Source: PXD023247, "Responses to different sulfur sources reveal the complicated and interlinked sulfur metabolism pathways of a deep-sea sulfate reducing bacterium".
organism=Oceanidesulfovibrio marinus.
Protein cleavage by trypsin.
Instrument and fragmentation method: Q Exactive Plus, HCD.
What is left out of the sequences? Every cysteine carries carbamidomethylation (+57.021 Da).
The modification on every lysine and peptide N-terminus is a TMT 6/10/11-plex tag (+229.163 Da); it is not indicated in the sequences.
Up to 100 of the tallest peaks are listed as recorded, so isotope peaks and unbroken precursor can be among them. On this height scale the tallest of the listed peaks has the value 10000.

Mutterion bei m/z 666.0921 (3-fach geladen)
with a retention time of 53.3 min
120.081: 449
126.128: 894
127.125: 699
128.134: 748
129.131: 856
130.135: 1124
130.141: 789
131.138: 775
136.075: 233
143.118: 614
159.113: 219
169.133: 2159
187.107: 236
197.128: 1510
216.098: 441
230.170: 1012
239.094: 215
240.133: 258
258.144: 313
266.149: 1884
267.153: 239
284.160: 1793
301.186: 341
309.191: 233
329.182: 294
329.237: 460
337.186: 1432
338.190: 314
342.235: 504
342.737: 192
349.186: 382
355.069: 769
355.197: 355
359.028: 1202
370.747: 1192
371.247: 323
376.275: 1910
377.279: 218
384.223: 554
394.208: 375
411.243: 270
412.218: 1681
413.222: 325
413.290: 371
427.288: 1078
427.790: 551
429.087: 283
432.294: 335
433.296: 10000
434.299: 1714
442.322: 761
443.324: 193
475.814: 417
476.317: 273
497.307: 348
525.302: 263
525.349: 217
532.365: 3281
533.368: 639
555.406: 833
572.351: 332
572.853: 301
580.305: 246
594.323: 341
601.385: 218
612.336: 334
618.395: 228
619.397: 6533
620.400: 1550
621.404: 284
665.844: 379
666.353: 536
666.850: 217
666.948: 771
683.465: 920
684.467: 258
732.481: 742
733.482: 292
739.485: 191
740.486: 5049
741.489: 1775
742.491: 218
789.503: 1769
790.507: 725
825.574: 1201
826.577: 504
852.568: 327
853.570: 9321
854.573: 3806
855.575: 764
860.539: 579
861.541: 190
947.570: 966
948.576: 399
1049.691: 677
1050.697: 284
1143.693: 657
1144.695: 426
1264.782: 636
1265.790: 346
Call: VILQGIPVSAGISVGK
How sure: 99%
Elemental formula: C86[13C]8H164N20[15N]2O24
Theoretical neutral mass: 1995.2498 Da
Intensity explained: 83%
Backbone bonds with an ion: 14 of 15
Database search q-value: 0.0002
Protein: Phosphoenolpyruvate-protein phosphotransferase (ptsP, A0A6P1ZKA8)
Position in protein: 4-19
Ion assignments: y1 at 376.28, y2 at 433.30, y3 at 532.37, y4 at 619.40, y5 at 732.48, y6 at 789.50, y7 at 860.54, y8 at 947.57, y10 at 1143.69, y10++ at 572.35, b1 at 329.24, b2 at 442.32, b3 at 555.41, b4 at 683.47, b5 at 740.49, b6 at 853.57, b8 at 1049.69, b11 at 1264.78, y4-H2O at 601.39, a6 at 825.57, internal VS-CO at 159.11, internal PV-CO at 169.13, internal VS at 187.11, internal PV at 197.13, internal SAG at 216.10, internal VSA-H2O at 240.13, internal VSA at 258.14, internal PVS-H2O at 266.15, internal PVS at 284.16, internal SAGI at 329.18, internal PVSA at 355.20, internal PVSAG at 412.22, internal PVSAGI at 525.30, whole tag at 230.17, reporter at 126.13, reporter at 127.13, reporter at 128.13, reporter at 129.13, reporter at 130.14, reporter at 130.14, reporter at 131.14, internal PVS-H2O isotope at 267.15, y1 isotope at 377.28, internal PVSAG isotope at 413.22, y2 isotope at 434.30, b2 isotope at 443.32, y3 isotope at 533.37, y10++ isotope at 572.85, y4 isotope at 620.40, y4 2nd isotope at 621.40, b4 isotope at 684.47, y5 isotope at 733.48, b5 isotope at 741.49, b5 2nd isotope at 742.49, y6 isotope at 790.51, a6 isotope at 826.58, b6 isotope at 854.57, b6 2nd isotope at 855.58, y7 isotope at 861.54, y8 isotope at 948.58, b8 isotope at 1050.70, y10 isotope at 1144.70, b11 isotope at 1265.79